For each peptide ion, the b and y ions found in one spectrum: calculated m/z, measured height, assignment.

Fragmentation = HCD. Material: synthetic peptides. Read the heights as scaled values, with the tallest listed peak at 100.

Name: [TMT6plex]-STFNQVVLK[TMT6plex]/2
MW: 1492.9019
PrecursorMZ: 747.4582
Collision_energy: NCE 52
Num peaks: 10
317.202 100 b1
376.276 53 y1
418.250 78 b2
489.360 22 y2
565.318 33 b3
588.428 8 y3
679.361 47 b4
687.497 1 y4
807.420 21 b5
906.488 3 b6

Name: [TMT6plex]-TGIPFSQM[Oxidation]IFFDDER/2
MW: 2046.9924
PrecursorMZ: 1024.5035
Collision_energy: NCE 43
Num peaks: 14
175.119 39 y1
304.162 100 y2
331.218 27 b1
388.239 94 b2
419.188 22 y3
501.323 43 b3
534.215 2 y4
598.376 1 b4
681.284 2 y5
745.445 4 b5
828.352 2 y6
832.477 2 b6
941.436 1 y7
960.535 2 b7

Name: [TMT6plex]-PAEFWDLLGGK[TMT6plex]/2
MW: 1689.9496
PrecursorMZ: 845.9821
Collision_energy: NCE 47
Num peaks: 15
327.223 6 b1
376.276 21 y1
398.260 68 b2
433.297 20 y2
490.319 39 y3
527.303 100 b3
603.403 18 y4
674.371 30 b4
716.487 13 y5
831.514 5 y6
860.450 5 b5
975.477 37 b6
1017.593 1 y7
1088.561 3 b7
1164.661 1 y8

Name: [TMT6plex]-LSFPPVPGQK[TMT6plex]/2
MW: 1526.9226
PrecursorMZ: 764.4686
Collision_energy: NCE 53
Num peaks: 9
343.254 100 b1
376.276 32 y1
430.286 97 b2
561.356 18 y3
577.355 24 b3
658.409 45 y4
674.407 4 b4
757.477 2 y5
854.530 2 y6

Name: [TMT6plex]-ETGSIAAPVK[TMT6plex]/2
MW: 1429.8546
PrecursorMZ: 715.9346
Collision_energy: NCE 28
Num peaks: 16
359.213 34 b1
376.276 47 y1
460.260 19 b2
475.344 5 y2
517.282 7 b3
572.397 100 y3
604.314 22 b4
643.434 37 y4
714.471 56 y5
717.398 50 b5
788.435 46 b6
827.555 11 y6
859.472 75 b7
914.587 6 y7
971.609 13 y8
1055.593 13 b9

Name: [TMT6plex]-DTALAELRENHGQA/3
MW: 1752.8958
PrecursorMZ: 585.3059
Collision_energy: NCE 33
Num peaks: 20
218.114 5 y2
275.135 2 y3
345.197 9 b1
412.194 2 y4
446.245 4 b2
462.736 6 y8^2+
517.282 21 b3
527.257 1 y9^2+
614.840 9 b9^2+
630.366 17 b4
671.862 100 b10^2+
701.403 10 b5
705.360 1 y13^2+
740.391 29 b11^2+
768.902 30 b12^2+
811.381 2 y7
830.446 18 b6
924.465 2 y8
1053.507 2 y9
1124.544 1 y10

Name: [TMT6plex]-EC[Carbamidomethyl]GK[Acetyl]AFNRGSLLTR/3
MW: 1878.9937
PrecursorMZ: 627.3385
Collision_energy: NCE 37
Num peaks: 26
175.119 100 y1
276.167 14 y2
359.213 21 b1
373.689 17 b4^2+
389.251 10 y3
401.748 5 y7^2+
409.207 7 b5^2+
458.770 5 y8^2+
502.335 8 y4
519.243 6 b2
532.304 5 y9^2+
567.823 8 y10^2+
576.265 8 b3
589.367 9 y5
617.814 12 b8^2+
646.388 55 y6
652.875 3 y11^2+
681.386 10 y12^2+
689.840 39 b10^2+
746.370 98 b4
761.401 32 y13^2+
802.924 30 b12^2+
817.408 45 b5
853.448 28 b13^2+
964.476 7 b6
1078.519 4 b7